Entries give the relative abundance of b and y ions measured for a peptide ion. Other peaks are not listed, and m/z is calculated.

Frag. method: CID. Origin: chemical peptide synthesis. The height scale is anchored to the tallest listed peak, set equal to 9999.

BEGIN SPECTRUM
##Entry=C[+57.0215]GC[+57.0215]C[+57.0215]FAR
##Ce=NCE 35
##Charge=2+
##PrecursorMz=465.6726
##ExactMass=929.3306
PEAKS
- 175.119, 3300 (y1)
- 218.059, 2700 (b2)
- 246.156, 4799 (y2)
- 277.131, 200 (y4^2+)
- 357.147, 5297 (y5^2+)
- 378.090, 5297 (b3)
- 385.657, 1400 (y6^2+)
- 393.224, 5200 (y3)
- 538.121, 1000 (b4)
- 553.255, 9999 (y4)
- 685.189, 1100 (b5)
- 713.286, 8398 (y5)
- 756.226, 2199 (b6)
- 770.307, 2500 (y6)
END SPECTRUM

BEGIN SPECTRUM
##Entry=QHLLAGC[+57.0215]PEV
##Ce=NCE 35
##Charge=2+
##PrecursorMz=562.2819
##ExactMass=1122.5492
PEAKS
- 247.129, 200 (y2)
- 266.125, 300 (b2)
- 344.182, 8700 (y3)
- 379.209, 600 (b3)
- 390.695, 200 (b7^2+)
- 439.221, 600 (b8^2+)
- 492.293, 1500 (b4)
- 498.253, 200 (y9^2+)
- 503.742, 6498 (b9^2+)
- 504.212, 3999 (y4)
- 620.352, 900 (b6)
- 632.271, 1400 (y6)
- 745.355, 400 (y7)
- 780.382, 9999 (b7)
- 858.439, 200 (y8)
- 877.435, 400 (b8)
- 1006.477, 400 (b9)
END SPECTRUM

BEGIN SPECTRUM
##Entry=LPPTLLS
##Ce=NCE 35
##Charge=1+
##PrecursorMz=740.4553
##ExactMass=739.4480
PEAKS
- 409.245, 1000 (b4)
- 522.329, 4699 (b5)
- 530.318, 1100 (y5)
- 627.371, 2099 (y6)
- 635.413, 9999 (b6)
END SPECTRUM

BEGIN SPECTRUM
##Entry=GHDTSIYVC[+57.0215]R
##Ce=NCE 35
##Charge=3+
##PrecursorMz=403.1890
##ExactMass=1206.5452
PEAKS
- 175.119, 400 (y1)
- 217.613, 1200 (y3^2+)
- 299.144, 9999 (y4^2+)
- 306.143, 3501 (b6^2+)
- 335.150, 2800 (y2)
- 355.686, 1200 (y5^2+)
- 387.674, 6201 (b7^2+)
- 411.162, 200 (b4)
- 434.218, 6699 (y3)
- 437.209, 2600 (b8^2+)
- 498.194, 1999 (b5)
- 507.240, 100 (y8^2+)
- 517.224, 400 (b9^2+)
- 597.281, 8598 (y4)
- 611.278, 5800 (b6)
- 774.342, 800 (b7)
END SPECTRUM

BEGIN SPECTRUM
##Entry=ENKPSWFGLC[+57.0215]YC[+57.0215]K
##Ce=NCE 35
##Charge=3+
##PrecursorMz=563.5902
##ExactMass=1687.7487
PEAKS
- 244.093, 300 (b2)
- 278.640, 300 (b5^2+)
- 307.143, 700 (y2)
- 315.622, 1400 (y4^2+)
- 372.188, 3501 (b3)
- 400.675, 3200 (y6^2+)
- 445.214, 4399 (b7^2+)
- 469.241, 100 (b4)
- 470.207, 3300 (y3)
- 473.725, 1400 (b8^2+)
- 474.209, 6601 (y7^2+)
- 530.267, 6498 (b9^2+)
- 556.273, 1999 (b5)
- 610.765, 3601 (y9^2+)
- 630.237, 9101 (y4)
- 659.291, 1200 (y10^2+)
- 691.814, 600 (b11^2+)
- 723.339, 800 (y11^2+)
- 742.352, 5000 (b6)
- 743.321, 3601 (y5)
- 771.829, 7299 (b12^2+)
- 780.360, 300 (y12^2+)
- 800.343, 9999 (y6)
- 889.420, 2099 (b7)
- 946.442, 1000 (b8)
- 947.411, 2600 (y7)
- 1059.526, 600 (b9)
- 1133.491, 400 (y8)
END SPECTRUM